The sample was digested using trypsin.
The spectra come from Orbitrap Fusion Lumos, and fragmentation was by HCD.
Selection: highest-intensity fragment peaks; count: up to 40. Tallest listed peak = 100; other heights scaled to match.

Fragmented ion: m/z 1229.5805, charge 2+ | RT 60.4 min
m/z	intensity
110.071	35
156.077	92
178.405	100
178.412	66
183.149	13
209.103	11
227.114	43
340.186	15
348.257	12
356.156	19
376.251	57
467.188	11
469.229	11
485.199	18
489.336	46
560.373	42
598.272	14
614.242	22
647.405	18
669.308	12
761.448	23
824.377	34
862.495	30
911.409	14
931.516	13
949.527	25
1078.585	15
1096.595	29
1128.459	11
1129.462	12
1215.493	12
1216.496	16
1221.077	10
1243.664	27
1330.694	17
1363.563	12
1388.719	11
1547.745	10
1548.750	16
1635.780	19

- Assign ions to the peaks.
  - imm H, 110.07
- y_1, 156.08
- y_2-H2O, 209.10
- y_2, 227.11
- PIE internal, 340.19
- a_1, 348.26
- y_3, 356.16
- b_1, 376.25
- y_4-H2O, 467.19
- PIEE internal, 469.23
- y_4, 485.20
- b_2, 489.34
- b_3, 560.37
- PIEEE internal, 598.27
- y_5, 614.24
- b_4, 647.41
- PIEEEA internal, 669.31
- b_5, 761.45
- y_7, 824.38
- b_6, 862.50
- y_8, 911.41
- b_7-H2O, 931.52
- b_7, 949.53
- b_8-H2O, 1078.59
- b_8, 1096.60
- y_10, 1128.46
- y_10 M+1, 1129.46
- y_11, 1215.49
- y_11 M+1, 1216.50
- b_9, 1243.66
- b_10, 1330.69
- b_12, 1547.75
- b_12 M+1, 1548.75

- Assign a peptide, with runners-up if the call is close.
  - (+304.21)-ALASNTSFFSGC(+57.02)SPIEEEAH	confident, 99%

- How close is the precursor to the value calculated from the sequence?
  Calculation gives m/z 1229.5794, hence an error of +0.9 ppm.

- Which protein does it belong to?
  Chromosome-associated kinesin KIF4A (KIF4A, O95239), residues 1213 to 1232 (other genes whose proteins hold it: 1).

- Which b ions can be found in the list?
  b1, b2, b3, b4, b5, b6, b7, b8, b9, b10 and b12.